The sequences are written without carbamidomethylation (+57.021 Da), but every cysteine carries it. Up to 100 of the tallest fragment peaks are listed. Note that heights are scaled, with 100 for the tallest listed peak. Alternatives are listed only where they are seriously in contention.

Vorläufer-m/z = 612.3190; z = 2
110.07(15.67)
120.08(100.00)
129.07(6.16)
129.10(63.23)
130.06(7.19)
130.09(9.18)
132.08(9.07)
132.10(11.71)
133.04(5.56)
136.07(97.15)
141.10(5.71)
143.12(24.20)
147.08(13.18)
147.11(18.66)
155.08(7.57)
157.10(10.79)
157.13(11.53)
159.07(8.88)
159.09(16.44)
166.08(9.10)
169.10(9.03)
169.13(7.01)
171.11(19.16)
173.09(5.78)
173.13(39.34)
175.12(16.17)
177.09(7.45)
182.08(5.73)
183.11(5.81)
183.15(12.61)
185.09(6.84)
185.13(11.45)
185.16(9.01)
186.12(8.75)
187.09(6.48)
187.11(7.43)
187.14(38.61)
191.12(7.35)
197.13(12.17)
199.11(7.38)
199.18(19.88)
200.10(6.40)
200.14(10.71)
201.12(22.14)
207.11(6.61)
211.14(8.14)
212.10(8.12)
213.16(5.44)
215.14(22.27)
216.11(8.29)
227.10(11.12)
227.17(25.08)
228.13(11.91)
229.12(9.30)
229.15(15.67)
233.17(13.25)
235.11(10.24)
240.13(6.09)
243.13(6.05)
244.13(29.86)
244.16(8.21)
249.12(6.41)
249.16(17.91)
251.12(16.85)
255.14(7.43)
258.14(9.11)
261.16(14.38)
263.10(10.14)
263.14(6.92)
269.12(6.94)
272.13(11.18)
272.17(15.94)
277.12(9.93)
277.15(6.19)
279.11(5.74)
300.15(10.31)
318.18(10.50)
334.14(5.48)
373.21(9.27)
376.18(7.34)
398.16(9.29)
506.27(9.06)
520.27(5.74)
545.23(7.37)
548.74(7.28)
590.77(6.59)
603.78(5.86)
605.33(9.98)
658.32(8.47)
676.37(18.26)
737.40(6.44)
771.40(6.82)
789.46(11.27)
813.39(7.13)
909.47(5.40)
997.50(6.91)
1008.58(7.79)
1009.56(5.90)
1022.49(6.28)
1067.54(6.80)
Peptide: GVDYLAVSFPR (prob. 85%)
Modified residues: none; Formula: C57H86N14O16; Precursor mass error: -9.1 ppm; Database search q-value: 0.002; Order not shown by the fragments: G1-V2, S8-F9
Explained peaks: y(1) at 175.12, y(2) at 272.17, y(4) at 506.27, y(5) at 605.33, y(6) at 676.37, y(7) at 789.46, y(9) at 1067.54, b(2) at 157.10, b(3) at 272.13, y(2)-NH3 at 255.14, a(2) at 129.10, a(3) at 244.13, internal AVS-H2O at 240.13, internal AVS at 258.14, imm(F) at 120.08, imm(Y) at 136.07

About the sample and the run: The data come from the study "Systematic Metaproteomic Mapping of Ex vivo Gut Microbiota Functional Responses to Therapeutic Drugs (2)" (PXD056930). The proteins underwent trypsin digestion. Instrument = Orbitrap Exploris 480; fragmentation = HCD.